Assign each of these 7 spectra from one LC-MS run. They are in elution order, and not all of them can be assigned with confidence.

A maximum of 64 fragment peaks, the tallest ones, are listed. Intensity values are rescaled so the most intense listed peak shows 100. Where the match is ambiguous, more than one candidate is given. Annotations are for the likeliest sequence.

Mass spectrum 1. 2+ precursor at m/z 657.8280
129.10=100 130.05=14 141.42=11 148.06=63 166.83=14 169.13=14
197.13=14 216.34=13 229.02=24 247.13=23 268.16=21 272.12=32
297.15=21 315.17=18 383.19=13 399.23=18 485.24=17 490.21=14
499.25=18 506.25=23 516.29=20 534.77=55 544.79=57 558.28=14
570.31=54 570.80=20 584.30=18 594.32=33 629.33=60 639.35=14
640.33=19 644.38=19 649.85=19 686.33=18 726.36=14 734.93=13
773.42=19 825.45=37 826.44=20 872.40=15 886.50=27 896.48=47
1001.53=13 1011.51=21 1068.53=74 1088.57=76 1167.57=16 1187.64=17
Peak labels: 130.05 is y1-H2O, 148.06 is y1, 247.13 is y2, 268.16 is internal APV, 272.12 is internal DGV, 383.19 is internal PVAD, 490.21 is y5, 506.25 is b9(2+), 534.77 is b10(2+), 558.28 is b4, 584.30 is b11(2+), 629.33 is b5, 686.33 is y7, 825.45 is b7, 896.48 is b8, 1011.51 is b9, 1068.53 is b10
Peptide candidates:
* KK[Carbamidomethyl]DEAPVADGVE [0.25]
* KKD[Carbamidomethyl]EAPVADGVE [0.25]
* KKDE[Carbamidomethyl]APVADGVE [0.20]
The doubt is over which residue is modified.

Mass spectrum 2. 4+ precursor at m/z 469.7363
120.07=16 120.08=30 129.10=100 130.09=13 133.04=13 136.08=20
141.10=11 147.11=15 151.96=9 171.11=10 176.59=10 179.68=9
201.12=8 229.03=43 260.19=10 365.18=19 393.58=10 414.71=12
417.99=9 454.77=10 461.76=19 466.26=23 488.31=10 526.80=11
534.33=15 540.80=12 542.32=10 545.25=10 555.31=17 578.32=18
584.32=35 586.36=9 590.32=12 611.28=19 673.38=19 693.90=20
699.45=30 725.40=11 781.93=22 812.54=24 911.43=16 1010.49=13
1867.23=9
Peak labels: 129.10 is y1-H2O, 130.09 is y1-NH3, 133.04 is C(cam) immonium, 147.11 is y1, 260.19 is y2, 365.18 is b6(2+), 414.71 is b7(2+), 488.31 is y4, 545.25 is b9(2+), 673.38 is y6
Peptide candidates:
* KDRVN[Deamidated]DVC[Carbamidomethyl]TNGQDLIK [0.85]

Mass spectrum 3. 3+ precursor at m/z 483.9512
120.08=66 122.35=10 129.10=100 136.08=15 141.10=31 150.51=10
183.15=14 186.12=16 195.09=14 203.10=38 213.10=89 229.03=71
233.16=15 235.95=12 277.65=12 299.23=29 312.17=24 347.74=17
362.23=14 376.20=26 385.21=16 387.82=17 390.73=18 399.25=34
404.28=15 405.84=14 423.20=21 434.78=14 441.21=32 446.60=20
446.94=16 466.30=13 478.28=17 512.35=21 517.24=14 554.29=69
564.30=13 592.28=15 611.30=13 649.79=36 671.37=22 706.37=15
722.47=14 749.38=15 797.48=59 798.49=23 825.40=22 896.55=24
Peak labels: 195.09 is y2-H2O, 213.10 is y2, 277.65 is y5(2+), 312.17 is y3, 390.73 is b7-NH3(2+), 399.25 is b7(2+), 423.20 is y4-H2O, 441.21 is y4, 512.35 is b4, 554.29 is y5, 797.48 is b7, 825.40 is y8, 896.55 is b8
Peptide candidates:
* KVK[Carbamidomethyl]VLGDVIEVHG [0.40]
* [Carbamidomethyl]-KVKVLGDVIEVHG [0.15]
* K[Carbamidomethyl]VKVLGDVIEVHG [0.15]
The doubt is over which residue is modified.

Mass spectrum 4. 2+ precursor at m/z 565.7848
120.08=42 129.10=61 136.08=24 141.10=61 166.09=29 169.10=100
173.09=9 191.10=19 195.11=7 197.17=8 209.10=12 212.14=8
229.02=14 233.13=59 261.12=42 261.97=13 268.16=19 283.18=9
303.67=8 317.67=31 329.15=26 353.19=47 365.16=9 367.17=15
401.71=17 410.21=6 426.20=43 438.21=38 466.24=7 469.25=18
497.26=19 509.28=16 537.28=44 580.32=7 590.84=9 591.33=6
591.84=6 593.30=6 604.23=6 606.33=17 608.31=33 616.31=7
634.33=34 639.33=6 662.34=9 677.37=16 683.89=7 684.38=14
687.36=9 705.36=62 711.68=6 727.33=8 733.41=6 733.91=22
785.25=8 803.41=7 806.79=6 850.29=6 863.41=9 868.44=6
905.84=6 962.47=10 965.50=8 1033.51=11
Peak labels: 120.08 is F immonium, 136.08 is Y immonium, 141.10 is a2, 166.09 is y1, 169.10 is b2, 209.10 is internal HA, 233.13 is internal PY-CO, 261.12 is internal PY, 268.16 is b3, 317.67 is b6(2+), 329.15 is y2, 353.19 is b7(2+), 367.17 is internal TQH, 401.71 is b8(2+), 426.20 is y3, 438.21 is internal TQHA, 466.24 is internal VTQH, 606.33 is a6, 616.31 is b6-H2O, 634.33 is b6, 677.37 is a7, 687.36 is b7-H2O, 705.36 is b7, 962.47 is y8, 1033.51 is y9
Peptide candidates:
* PAVTQHAPYF [0.99]

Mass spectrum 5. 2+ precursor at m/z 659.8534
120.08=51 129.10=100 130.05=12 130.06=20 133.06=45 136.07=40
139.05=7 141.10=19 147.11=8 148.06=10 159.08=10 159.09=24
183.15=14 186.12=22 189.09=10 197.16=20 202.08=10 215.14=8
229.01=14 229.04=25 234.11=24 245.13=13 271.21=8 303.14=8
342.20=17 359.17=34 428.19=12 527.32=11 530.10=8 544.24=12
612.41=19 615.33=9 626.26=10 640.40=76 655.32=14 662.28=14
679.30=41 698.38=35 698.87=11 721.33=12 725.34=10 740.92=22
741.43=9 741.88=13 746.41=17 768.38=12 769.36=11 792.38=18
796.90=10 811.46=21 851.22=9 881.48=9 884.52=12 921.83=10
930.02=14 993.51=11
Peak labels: 120.08 is F immonium, 133.06 is y1, 186.12 is b1, 234.11 is y2, 271.21 is a2, 359.17 is internal PFN, 527.32 is b4, 612.41 is a5, 640.40 is b5, 662.28 is y6-NH3, 679.30 is y6, 792.38 is y7, 884.52 is b7
Peptide candidates:
* [Carbamidomethyl]-KIVEIPFNSTN [0.55]
* KIVE[Carbamidomethyl]IPFNSTN [0.15]
* K[Carbamidomethyl]IVEIPFNSTN [0.05]
The doubt is over which residue is modified.

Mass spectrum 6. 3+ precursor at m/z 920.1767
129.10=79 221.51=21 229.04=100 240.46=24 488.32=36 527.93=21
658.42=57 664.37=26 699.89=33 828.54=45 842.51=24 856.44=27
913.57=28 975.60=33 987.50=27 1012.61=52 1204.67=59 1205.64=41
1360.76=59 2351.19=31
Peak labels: 488.32 is y4, 658.42 is y6, 664.37 is b13(2+), 699.89 is b14(2+), 828.54 is y8, 842.51 is b8, 975.60 is y9, 1012.61 is b10, 1204.67 is y11, 1360.76 is y13
Peptide candidates:
* KTGVK[Carbamidomethyl]GLTAVSNNAGVDNFGLGLLLRS [0.25]
* [Carbamidomethyl]-KTGVKGLTAVSNNAGVDNFGLGLLLRS [0.10]
The doubt is over which residue is modified.

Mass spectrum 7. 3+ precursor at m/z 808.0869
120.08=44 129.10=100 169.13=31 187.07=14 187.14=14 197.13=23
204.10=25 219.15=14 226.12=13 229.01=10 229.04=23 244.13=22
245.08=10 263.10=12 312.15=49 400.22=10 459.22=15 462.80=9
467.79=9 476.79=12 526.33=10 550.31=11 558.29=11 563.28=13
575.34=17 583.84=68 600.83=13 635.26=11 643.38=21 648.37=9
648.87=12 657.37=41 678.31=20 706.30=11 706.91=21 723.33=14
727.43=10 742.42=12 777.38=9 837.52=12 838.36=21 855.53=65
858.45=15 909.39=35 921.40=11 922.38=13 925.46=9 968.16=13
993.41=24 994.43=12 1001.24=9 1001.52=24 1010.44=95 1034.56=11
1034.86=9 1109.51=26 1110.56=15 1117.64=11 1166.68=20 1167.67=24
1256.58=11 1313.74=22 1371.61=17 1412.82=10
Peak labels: 120.08 is F immonium, 169.13 is internal PV-CO, 187.07 is y2-NH3, 197.13 is internal PV, 204.10 is y2, 226.12 is b2-H2O, 244.13 is b2, 245.08 is internal DE, 263.10 is internal DF, 312.15 is internal PVD, 400.22 is b4, 459.22 is internal PVDF, 467.79 is b9-H2O(2+), 476.79 is b9(2+), 526.33 is b10(2+), 558.29 is internal PVDFV, 575.34 is b11-NH3(2+), 583.84 is b11(2+), 648.37 is b12-H2O(2+), 648.87 is b12-NH3(2+), 657.37 is b12(2+), 706.30 is y6-NH3, 706.91 is b13(2+), 723.33 is y6, 837.52 is b8-H2O, 838.36 is y7, 855.53 is b8, 909.39 is y8, 993.41 is y9-NH3, 1010.44 is y9, 1109.51 is y10, 1166.68 is b11, 1256.58 is y11, 1313.74 is b12, 1371.61 is y12, 1412.82 is b13
Peptide candidates:
* KN[Deamidated]GVKITLPVDFVTADKFDENA [0.95]

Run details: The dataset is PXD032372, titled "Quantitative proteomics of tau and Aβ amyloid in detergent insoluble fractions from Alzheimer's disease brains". Sample from Homo sapiens. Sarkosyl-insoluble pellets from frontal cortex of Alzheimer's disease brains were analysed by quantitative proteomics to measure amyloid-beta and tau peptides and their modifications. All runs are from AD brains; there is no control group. Conditions of this sample: material: frontal cortex; clinical group: Alzheimer's disease. Digested with Lys-N. For these measurements the instrument was Orbitrap Eclipse and fragmentation was done by HCD.